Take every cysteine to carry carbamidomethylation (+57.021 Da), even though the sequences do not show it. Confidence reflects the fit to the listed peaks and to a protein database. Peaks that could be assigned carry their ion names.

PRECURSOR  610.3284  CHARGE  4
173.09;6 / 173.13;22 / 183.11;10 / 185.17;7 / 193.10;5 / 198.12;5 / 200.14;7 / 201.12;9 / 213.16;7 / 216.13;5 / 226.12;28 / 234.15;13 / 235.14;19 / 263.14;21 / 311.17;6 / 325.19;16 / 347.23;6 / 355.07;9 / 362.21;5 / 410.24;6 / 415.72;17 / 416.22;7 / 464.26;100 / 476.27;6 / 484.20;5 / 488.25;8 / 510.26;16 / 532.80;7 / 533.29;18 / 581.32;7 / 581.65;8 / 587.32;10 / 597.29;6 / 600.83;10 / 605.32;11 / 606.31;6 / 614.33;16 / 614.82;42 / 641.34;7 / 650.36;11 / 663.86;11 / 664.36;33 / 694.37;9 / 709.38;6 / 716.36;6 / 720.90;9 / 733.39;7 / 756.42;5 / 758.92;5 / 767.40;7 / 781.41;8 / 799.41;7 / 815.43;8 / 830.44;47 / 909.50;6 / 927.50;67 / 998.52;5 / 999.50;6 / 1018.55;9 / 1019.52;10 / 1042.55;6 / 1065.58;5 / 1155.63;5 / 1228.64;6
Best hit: no peptide assigned

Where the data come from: Protein cleavage by trypsin. MS2 spectra: HCD, acquired on Q Exactive HF.